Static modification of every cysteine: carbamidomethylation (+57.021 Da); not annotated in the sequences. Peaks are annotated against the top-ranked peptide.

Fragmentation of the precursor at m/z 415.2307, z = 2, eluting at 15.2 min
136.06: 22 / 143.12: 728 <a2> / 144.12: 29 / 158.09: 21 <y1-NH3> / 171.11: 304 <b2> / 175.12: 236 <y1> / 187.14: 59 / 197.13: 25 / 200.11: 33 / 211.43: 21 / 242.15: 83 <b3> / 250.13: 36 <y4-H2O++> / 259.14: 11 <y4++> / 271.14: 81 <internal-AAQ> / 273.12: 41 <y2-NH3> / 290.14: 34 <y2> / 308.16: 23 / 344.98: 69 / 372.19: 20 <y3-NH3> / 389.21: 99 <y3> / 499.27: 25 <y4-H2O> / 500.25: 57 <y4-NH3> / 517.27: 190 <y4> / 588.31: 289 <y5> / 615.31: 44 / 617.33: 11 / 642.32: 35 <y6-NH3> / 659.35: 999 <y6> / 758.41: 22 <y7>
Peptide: AVAAQVDR - very strong, 99%
Mods: none
Elemental formula: C34H60N12O12
Theoretical neutral mass: 828.4454 Da
Error: +1.8 ppm
Matched intensity: 91%
Cleavages seen: 7 of 7
Taxon: Brucella abortus
Observed mass: 828.447 Da
Order not shown by the fragments: none

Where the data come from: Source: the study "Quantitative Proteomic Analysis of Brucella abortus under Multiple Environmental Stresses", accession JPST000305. Sample source (organism): Brucella abortus. Conditions of this sample: strain: 104-M; material: cells. Digested with trypsin. Analysis was carried out on Q Exactive.